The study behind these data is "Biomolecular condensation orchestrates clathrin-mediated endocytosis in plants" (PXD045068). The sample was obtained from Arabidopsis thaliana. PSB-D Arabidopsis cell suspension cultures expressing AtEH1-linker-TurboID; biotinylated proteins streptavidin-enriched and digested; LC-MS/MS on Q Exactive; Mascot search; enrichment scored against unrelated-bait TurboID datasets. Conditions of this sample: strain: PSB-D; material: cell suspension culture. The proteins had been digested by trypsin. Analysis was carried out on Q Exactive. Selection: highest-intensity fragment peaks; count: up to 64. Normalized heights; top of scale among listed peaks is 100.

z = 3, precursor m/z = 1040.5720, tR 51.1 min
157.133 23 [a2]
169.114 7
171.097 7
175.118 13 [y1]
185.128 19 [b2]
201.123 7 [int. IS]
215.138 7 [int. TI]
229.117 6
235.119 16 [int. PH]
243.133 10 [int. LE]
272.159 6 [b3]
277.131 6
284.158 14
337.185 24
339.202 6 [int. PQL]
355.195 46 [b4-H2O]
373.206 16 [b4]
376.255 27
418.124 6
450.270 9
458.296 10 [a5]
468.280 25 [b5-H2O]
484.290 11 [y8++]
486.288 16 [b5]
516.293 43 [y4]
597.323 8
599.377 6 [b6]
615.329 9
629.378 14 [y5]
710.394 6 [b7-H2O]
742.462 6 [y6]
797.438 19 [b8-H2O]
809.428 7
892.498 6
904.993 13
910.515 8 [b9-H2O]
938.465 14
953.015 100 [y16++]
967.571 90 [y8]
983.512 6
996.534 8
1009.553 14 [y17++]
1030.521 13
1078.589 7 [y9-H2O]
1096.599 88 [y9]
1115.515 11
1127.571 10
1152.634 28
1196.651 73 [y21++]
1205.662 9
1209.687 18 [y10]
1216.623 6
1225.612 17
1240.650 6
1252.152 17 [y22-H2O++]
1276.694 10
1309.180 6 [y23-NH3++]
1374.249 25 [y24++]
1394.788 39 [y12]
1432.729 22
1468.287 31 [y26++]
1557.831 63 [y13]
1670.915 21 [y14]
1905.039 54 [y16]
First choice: AISTILESISSLPHLYGQIEPQLLPIMR [high, 99%]
Mods: none | Molecular formula: C142H235N35O41S | Calculated mass: 3118.7100 Da | Mass error: -5.1 ppm | Bond coverage: 18 of 27 | Neutral mass: 3118.694 Da | Order not fixed by the main ion series: A1-I2, S8-S11, P13-H14, G17-Q18, P21-Q22, P25-M27